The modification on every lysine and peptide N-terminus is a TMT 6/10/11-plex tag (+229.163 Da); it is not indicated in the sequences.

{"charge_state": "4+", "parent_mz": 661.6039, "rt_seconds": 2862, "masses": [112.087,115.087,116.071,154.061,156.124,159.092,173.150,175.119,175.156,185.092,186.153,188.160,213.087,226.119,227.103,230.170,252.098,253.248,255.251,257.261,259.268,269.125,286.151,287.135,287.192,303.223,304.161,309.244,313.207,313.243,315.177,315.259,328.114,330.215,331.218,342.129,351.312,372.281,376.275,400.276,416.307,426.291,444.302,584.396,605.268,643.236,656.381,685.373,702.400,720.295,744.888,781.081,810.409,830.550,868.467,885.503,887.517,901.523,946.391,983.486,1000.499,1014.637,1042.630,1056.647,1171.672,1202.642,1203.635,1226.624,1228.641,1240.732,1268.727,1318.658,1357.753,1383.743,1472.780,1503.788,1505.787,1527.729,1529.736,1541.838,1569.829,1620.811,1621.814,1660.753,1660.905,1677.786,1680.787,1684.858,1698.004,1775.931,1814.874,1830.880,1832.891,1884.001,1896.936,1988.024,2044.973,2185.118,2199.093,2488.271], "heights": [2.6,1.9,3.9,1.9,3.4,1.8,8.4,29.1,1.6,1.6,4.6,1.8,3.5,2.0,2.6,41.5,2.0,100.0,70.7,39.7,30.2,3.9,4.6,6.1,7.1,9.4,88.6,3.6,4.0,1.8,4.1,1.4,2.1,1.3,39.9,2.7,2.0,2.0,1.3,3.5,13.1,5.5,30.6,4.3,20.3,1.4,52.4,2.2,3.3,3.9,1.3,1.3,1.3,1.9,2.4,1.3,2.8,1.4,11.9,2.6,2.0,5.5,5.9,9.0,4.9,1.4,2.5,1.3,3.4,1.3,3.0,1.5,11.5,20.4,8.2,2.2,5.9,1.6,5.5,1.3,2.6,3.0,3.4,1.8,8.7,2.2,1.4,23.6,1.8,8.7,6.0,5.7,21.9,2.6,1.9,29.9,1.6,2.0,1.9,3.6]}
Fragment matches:
- y1 +R, 175.119
- y2 +E, 304.161
- y4 +WD, 605.268
- y5 +D, 720.295
- y7 +PE, 946.391
- y9 +KK, 1660.905
- y10 +D, 1775.931
- y12 +PD, 1988.024
- b1 +T, 331.218
- b2 +I, 444.302
- b4 +PD, 656.381
- b6 +PD, 868.467
- b7 +D, 983.486
- b9 +KK, 1698.004
- y2-H2O, 286.151
- y2-NH3, 287.135
- b2-H2O, 426.291
- b15-NH3²⁺, 1226.624
- a1, 303.223
- a2, 416.307
- internal DPD, 328.114
- internal PED, 342.129
- internal PEDWD, 643.236
- internal PDDK, 685.373
- internal DKK, 830.550
- internal PDDKK, 1042.630
- imm. R-NH3, 112.087
- imm. W, 159.092
- tag ion, 230.170
Ranked matches: {"TIPDPDDKKPEDWDER": 0.99}
Molecular formula: C108[13C]12H186N25[15N]3O38; Monoisotopic mass: 2642.3796 Da; Matched intensity: 46%; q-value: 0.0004; Stretches of unproven order: P3-D4, P5-D6, P10-E11, W13-D14

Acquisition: Organism of origin: Lathyrus oleraceus subsp. oleraceus. The sample: material: seed protein isolate. Digestion: trypsin. These spectra were measured on Q Exactive.